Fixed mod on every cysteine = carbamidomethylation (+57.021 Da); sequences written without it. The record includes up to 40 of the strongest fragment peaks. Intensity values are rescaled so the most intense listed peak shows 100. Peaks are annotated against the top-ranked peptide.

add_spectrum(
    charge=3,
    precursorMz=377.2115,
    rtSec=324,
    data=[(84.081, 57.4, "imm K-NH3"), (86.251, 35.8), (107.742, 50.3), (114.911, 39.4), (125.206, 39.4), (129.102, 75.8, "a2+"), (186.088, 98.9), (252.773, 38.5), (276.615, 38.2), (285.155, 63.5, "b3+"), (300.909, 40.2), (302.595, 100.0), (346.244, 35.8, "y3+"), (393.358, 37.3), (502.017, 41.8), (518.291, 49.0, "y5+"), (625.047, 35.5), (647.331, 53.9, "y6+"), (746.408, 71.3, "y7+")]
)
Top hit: VGQVVEGDAKK - 99%
Precursor error: -1.1 ppm
Bond coverage: 5 of 10
Species: Aspergillus brasiliensis
Precursor neutral mass: 1128.613 Da
Residues the ladder does not order: V1-Q3, G7-D8, A9-K11

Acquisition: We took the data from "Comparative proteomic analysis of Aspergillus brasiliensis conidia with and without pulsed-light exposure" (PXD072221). Derived from Aspergillus brasiliensis CBS 101740. Sample conditions: strain: CBS 101740; material: conidia; treatment: untreated control; dose: 0 J/cm2. Cleaved with trypsin. Analysis was carried out on Q Exactive HF.